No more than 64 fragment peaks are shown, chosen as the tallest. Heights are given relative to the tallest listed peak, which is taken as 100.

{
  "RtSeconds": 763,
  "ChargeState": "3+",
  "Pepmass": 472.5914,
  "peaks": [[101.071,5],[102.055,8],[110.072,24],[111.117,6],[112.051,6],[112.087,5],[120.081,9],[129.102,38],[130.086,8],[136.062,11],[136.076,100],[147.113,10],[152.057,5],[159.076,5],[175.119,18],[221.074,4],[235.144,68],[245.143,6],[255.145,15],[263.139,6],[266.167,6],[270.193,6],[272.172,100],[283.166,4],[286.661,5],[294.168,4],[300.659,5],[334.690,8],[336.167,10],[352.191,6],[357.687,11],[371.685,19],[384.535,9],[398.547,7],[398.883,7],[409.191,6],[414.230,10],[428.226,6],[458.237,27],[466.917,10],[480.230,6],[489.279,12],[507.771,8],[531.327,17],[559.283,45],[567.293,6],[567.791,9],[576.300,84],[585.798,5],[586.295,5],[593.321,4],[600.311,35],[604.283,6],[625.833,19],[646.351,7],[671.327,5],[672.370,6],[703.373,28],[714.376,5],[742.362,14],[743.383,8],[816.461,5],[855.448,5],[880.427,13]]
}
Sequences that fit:
1) LRDSQLGDERVK [99%]
Modified residues: none | Calculated mass: 1414.7528 Da | Error: -0.3 ppm | Bonds covered: 7 of 11 | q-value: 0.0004 | Protein: ATP-dependent protease subunit (CCNA_01522, A0A0H3C7K1) | Observed mass: 1414.752 Da | Residues whose order the peaks leave open: L1-R2, D3-Q5, E9-R10
Fragment assignments: 129.102 [y1-H2O], 600.311 [b5], 703.373 [y6], 531.327 [y4], 147.113 [y1], 466.917 [precursor-NH3(3+)], 102.055 [imm. E], 130.086 [y1-NH3], 646.351 [y5], 352.191 [y6(2+)], 270.193 [b2], 266.167 [y4(2+)], 816.461 [y7], 112.087 [imm. R-NH3], 586.295 [b10(2+) iso1], 300.659 [b5(2+)], 585.798 [b10(2+)], 101.071 [imm. Q]
Likely co-fragmented peptide: YVHRDALTGEPR, 3+, precursor 471.91. Ions: 175.119 [y1], 263.139 [b2], 272.172 [y2], 458.237 [y4], 559.283 [y5], 671.327 [b5], 672.370 [y6], 742.362 [b6], 855.448 [b7]

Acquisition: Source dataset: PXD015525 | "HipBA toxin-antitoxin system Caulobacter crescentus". The sample originates from Caulobacter vibrioides NA1000. Cells lysed by pressure disruption, TCA/acetone protein precipitation, Lys-C/trypsin digestion, SCX fractionation, Fe-IMAC phosphopeptide enrichment; nano-LC C18 reversed phase, Q Exactive data-dependent MS/MS, positive mode. Recorded for this sample: strain: NA1000; material: cells; genotype: wild type; time: exponential phase; medium: PYE; extract: SCX fraction, IMAC phosphopeptide enrichment. Proteins were proteolysed with trypsin. Spectra were acquired by HCD fragmentation; the instrument was Q Exactive.